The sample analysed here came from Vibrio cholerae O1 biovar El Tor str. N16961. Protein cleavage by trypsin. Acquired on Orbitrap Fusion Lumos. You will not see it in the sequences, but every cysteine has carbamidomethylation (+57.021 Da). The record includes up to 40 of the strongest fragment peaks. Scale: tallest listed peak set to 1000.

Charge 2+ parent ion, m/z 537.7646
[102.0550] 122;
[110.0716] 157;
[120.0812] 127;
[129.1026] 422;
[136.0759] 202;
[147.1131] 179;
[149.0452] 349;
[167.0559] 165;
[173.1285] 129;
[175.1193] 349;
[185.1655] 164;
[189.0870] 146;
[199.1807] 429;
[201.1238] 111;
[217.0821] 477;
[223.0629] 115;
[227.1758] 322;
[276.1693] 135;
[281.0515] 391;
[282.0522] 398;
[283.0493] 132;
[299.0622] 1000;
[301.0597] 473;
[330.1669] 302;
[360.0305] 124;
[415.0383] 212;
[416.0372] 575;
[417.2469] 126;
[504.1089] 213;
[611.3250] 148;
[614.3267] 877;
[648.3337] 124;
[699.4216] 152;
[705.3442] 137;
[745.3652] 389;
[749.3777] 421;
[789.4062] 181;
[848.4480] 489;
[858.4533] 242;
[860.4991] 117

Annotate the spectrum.
y1 +R 175.1193; y5 614.3267; y6 +M 745.3652; y7 +I 858.4533; b2 +SE 217.0821; b3 +I 330.1669; a2 189.0870; imm E 102.0550

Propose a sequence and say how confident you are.
SEIMPINDR
Match confidence: 0.99